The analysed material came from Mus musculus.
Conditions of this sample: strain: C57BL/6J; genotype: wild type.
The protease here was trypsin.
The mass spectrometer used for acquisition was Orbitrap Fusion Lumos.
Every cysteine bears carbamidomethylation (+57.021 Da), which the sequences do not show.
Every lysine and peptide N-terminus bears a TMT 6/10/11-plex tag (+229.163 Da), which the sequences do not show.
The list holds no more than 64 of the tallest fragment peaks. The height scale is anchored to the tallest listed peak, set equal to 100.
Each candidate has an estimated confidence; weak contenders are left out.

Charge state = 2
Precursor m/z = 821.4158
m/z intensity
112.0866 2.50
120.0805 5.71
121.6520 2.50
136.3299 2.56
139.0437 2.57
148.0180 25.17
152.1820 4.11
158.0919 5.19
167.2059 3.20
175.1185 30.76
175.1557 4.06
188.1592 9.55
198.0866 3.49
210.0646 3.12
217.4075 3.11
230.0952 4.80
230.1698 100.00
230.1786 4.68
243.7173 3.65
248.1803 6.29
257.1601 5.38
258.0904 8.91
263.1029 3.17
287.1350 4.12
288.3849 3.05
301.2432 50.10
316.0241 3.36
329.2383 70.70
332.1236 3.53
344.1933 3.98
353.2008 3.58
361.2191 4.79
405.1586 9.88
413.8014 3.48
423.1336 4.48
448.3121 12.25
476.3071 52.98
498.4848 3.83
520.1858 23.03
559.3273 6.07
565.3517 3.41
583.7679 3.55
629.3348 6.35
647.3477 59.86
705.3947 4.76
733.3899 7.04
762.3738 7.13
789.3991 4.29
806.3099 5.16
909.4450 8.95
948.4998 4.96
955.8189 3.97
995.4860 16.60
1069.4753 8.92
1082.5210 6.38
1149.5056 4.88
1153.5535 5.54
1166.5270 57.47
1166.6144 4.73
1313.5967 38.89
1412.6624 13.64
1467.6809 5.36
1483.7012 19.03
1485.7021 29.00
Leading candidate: VFPCFDSAQSVR 99%
PTMs: only the fixed ones
Molecular formula: C70[13C]4H113N18[15N]O21S
Calculated mass: 1640.8184 Da
Precursor error: -0.8 ppm
From protein: Leucine-rich PPR motif-containing protein, mitochondrial (Lrpprc, Q6PB66)
Precursor neutral mass: 1640.817 Da
Specificity: one end was not made by the enzyme
Residues whose order the peaks leave open: S10-V11
Assigned peaks: 175.1185 = y1, 361.2191 = y3, 647.3477 = y6, 762.3738 = y7, 909.4450 = y8, 1069.4753 = y9, 1166.5270 = y10, 583.7679 = y10++, 1313.5967 = y11, 329.2383 = b1, 476.3071 = b2, 733.3899 = b4, 995.4860 = b6, 1082.5210 = b7, 1153.5535 = b8, 158.0919 = y1-NH3, 257.1601 = y2-NH3, 344.1933 = y3-NH3, 629.3348 = y6-H2O, 1149.5056 = y10-NH3, 301.2432 = a1, 448.3121 = a2, 705.3947 = a4, 230.0952 = int PC-CO, 258.0904 = int PC, 263.1029 = int FD, 287.1350 = int SAQ, 405.1586 = int FPC, 423.1336 = int CFD, 520.1858 = int PCFD, 112.0866 = R-NH3 immonium, 120.0805 = F immonium, 230.1698 = cleaved tag